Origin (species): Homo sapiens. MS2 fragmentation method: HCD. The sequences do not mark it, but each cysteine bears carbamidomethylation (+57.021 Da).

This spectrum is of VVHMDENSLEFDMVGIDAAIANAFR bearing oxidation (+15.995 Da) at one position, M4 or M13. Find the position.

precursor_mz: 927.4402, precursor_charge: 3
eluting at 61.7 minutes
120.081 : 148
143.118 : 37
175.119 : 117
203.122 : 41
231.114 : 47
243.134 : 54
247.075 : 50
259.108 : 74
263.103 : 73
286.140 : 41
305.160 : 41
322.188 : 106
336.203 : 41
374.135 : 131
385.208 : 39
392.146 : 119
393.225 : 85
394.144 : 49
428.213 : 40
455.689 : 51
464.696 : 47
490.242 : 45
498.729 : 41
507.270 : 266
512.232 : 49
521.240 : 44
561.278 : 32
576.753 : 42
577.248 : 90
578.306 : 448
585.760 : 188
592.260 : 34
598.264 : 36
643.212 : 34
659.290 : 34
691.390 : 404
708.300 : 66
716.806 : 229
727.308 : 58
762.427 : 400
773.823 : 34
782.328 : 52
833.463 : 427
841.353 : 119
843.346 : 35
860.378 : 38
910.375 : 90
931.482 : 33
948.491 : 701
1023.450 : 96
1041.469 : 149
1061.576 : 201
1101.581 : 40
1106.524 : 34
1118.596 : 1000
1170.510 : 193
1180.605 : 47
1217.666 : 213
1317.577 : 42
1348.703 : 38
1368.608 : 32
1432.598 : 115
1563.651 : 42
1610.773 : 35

Judged by b10++ at 585.760, b12++ at 716.806 and b10 at 1170.510, the fit is to M4 and not to M13. It is on M4, making the peptide VVHM[Oxidation]DENSLEFDMVGIDAAIANAFR.

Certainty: near certain, 99%
Assigned peaks: 120.081 [F immonium] | 175.119 [y1] | 243.134 [int. LE] | 247.075 [int. DM] | 263.103 [int. FD] | 286.140 [int. GID] | 305.160 [y2-NH3] | 322.188 [y2] | 336.203 [b3] | 374.135 [int. EFD-H2O] | 385.208 [int. VGID] | 392.146 [int. EFD] | 393.225 [y3] | 394.144 [int. FDM] | 455.689 [b8-H2O++] | 464.696 [b8++] | 490.242 [y4-NH3] | 507.270 [y4] | 512.232 [b9-H2O++] | 521.240 [b9++] | 561.278 [y5-NH3] | 576.753 [b10-H2O++] | 577.248 [b10-NH3++] | 578.306 [y5] | 585.760 [b10++] | 598.264 [b5] | 659.290 [b11++] | 691.390 [y6] | 708.300 [b12-NH3++] | 716.806 [b12++] | 727.308 [b6] | 762.427 [y7] | 782.328 [b13++] | 833.463 [y8] | 841.353 [b7] | 860.378 [b15++] | 910.375 [b8-H2O] | 948.491 [y9] | 1023.450 [b9-H2O] | 1041.469 [b9] | 1061.576 [y10] | 1118.596 [y11] | 1170.510 [b10] | 1217.666 [y12] | 1317.577 [b11] | 1348.703 [y13] | 1368.608 [b12-CH4SO] | 1432.598 [b12] | 1563.651 [b13]